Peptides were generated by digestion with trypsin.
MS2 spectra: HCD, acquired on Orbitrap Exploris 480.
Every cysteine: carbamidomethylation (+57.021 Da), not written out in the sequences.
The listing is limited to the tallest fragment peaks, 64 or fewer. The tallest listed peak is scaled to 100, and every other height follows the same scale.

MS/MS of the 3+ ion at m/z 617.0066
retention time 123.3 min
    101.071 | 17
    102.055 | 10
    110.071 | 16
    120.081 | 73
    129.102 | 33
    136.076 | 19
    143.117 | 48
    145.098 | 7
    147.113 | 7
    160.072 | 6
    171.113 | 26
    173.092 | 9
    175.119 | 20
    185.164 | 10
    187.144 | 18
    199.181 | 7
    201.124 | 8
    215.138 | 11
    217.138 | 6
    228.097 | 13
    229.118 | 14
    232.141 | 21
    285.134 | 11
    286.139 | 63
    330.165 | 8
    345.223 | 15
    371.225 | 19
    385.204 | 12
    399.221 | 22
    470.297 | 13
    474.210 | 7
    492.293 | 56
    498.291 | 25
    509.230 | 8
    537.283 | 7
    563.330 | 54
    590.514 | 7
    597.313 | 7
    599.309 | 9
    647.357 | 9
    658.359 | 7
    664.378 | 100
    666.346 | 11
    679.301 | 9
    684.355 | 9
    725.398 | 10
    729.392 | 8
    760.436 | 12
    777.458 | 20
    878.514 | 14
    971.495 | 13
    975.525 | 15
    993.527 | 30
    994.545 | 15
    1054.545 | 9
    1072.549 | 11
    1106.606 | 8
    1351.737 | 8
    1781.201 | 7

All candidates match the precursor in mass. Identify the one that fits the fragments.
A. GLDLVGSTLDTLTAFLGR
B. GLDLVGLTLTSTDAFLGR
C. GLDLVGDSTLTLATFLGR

Candidate A, GLDLVGSTLDTLTAFLGR.

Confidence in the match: almost certain
Ions assigned: 175.12 is y1, 232.14 is y2, 345.22 is y3, 492.29 is y4, 563.33 is y5, 664.38 is y6, 777.46 is y7, 878.51 is y8, 993.53 is y9, 1106.61 is y10, 1351.74 is y13, 171.11 is b2, 286.14 is b3, 399.22 is b4, 498.29 is b5, 971.50 is b10, 1072.55 is b11, 647.36 is y6-NH3, 760.44 is y7-NH3, 975.53 is y9-H2O, 1054.55 is b11-H2O, 143.12 is a2, 371.23 is a4, 470.30 is a5, 145.10 is internal TA-CO, 173.09 is internal TA, 187.14 is internal TL-CO, 201.12 is internal LD-CO, 215.14 is internal TL, 229.12 is internal LD, 330.17 is internal TLD, 120.08 is immonium F